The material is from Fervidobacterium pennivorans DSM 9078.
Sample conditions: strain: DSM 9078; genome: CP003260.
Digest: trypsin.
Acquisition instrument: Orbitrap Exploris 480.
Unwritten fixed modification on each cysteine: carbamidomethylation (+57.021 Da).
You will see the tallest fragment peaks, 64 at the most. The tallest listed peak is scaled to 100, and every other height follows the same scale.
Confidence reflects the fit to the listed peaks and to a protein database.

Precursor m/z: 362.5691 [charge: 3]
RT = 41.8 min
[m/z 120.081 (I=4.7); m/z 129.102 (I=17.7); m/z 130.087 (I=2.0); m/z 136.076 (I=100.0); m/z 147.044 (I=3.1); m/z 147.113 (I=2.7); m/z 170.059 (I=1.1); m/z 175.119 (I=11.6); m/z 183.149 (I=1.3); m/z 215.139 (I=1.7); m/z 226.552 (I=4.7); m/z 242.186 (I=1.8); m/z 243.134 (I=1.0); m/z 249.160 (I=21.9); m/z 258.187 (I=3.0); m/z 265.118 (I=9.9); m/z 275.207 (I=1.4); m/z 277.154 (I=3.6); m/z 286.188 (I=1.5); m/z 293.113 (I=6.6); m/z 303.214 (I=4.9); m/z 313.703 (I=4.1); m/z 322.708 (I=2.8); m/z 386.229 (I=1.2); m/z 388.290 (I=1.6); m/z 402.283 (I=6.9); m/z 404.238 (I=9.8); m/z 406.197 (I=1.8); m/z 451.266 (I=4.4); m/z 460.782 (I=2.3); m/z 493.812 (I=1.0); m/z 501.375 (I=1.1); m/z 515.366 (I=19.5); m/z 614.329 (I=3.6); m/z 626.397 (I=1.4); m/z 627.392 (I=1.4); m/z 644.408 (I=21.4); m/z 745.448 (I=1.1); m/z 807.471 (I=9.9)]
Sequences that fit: {"VKLEDILKK": "fairly confident"}
Error: -0.1 ppm
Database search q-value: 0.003
Protein match: AAA-ATPase-like domain-containing protein (Ferpe_1723, H9UE36)
Residues: 305-313
Protein's organism: Fervidobacterium pennivorans
Measured neutral mass: 1084.685 Da
Interpreted peaks: y1-H2O 129.102; y1-NH3 130.087; y1 147.113; y2 275.207; y3 388.290; y8++ 493.812; y4 501.375; y6 745.448
Another precursor seems to contribute: YIYELVKR [z=3] - y1 175.119; b2 277.154; y2 303.214; y3 402.283; y4 515.366; y5 644.408; y6 807.471